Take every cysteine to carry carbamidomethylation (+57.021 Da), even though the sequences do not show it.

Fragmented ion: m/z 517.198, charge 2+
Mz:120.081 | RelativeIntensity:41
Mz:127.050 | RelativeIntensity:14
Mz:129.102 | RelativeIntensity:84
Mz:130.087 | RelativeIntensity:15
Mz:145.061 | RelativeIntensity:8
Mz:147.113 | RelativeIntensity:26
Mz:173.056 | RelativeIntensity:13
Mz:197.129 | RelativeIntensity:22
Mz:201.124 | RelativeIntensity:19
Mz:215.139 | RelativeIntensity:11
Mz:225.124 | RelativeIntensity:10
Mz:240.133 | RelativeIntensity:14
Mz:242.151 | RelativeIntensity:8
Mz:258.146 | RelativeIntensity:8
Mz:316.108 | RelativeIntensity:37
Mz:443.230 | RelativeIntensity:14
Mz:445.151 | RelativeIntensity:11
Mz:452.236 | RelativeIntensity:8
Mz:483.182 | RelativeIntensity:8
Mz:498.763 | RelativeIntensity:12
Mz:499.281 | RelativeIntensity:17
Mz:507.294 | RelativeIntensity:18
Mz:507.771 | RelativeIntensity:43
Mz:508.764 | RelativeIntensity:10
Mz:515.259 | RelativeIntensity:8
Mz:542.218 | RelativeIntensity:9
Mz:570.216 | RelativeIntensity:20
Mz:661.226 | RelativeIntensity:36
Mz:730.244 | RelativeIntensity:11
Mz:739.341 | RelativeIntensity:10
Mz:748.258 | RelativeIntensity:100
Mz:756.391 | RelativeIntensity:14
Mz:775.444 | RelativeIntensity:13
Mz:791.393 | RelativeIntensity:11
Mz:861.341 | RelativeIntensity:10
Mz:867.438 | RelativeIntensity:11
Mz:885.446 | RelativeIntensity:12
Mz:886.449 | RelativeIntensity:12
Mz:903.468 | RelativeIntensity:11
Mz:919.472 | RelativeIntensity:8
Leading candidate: GDISSEEHC [99%]
Mods: only the fixed ones
Molecular formula: C39H60N12O19S
Calculated mass: 1032.3818 Da
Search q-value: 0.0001
Protein: Complement component C9 (A0A8C4F532)
Protein positions: 646-654
Species: Dicentrarchus labrax
Precursor neutral mass: 1032.381 Da
Residues the ladder does not order: G1-D2, S5-E6, H8-C9
What each peak is:
mz,ion
316.108,y(2)
445.151,y(3)
661.226,y(5)
748.258,y(6)
861.341,y(7)
173.056,b(2)
730.244,y(6)-H2O
145.061,a(2)
258.146,a(3)
483.182,int(SEEH)

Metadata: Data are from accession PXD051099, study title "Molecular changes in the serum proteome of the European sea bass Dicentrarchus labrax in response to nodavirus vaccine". The material is from Dicentrarchus labrax. Sample conditions: material: blood serum. Proteolytic enzyme: trypsin. Acquisition was done on Orbitrap Exploris 480.